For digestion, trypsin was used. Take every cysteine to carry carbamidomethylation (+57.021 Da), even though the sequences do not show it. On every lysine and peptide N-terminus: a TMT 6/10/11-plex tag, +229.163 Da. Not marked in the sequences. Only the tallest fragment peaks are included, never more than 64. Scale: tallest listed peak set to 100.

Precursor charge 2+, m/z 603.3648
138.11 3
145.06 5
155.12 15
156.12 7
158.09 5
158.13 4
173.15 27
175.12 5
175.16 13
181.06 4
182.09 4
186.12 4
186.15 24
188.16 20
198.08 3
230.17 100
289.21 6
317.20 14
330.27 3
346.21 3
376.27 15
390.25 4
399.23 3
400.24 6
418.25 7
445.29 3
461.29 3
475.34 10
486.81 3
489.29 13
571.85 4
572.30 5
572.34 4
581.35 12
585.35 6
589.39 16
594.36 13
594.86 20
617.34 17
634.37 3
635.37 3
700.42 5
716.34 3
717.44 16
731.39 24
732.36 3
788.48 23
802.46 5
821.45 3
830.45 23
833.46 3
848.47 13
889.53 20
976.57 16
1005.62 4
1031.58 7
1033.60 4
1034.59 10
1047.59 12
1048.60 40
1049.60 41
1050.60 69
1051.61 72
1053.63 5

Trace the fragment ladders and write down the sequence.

Precursor m/z 603.3648, charge 2+, neutral mass 1204.715 Da.

Take water plus a proton (19.018) as the start and read the y series from the C-terminus:
y1 376.27: +357.25 = K(+229.16)
y2 475.34: +99.07 = V
y3 589.39: +114.05 = N
y4 717.44: +128.05 = Q
y5 788.48: +71.04 = A
y6 889.53: +101.05 = T
How far from the last y ion to MH+? 316.19 = S with the terminal +229.16

b series (read from the N-terminus; start 1.007, a proton):
b1 317.20: +316.19 = S with the terminal +229.16
b2 418.25: +101.05 = T
b3 489.29: +71.04 = A
b4 617.34: +128.05 = Q
b5 731.39: +114.05 = N
b6 830.45: +99.06 = V
Delta mass, final b ion to full peptide (MH+ minus water): 357.26 = K(+229.16)

The matched peptide reads STAQNVK and has a calculated mass of 1204.718 Da.

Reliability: 99%
Peaks accounted for: 376.27: y1 | 475.34: y2 | 589.39: y3 | 717.44: y4 | 788.48: y5 | 889.53: y6 | 317.20: b1 | 418.25: b2 | 489.29: b3 | 617.34: b4 | 731.39: b5 | 830.45: b6 | 700.42: y4-NH3 | 400.24: b2-H2O | 289.21: a1 | 390.25: a2 | 461.29: a3 | 802.46: a6 | 594.36: p-H2O++ | 594.86: p-NH3++ | 230.17: cleaved tag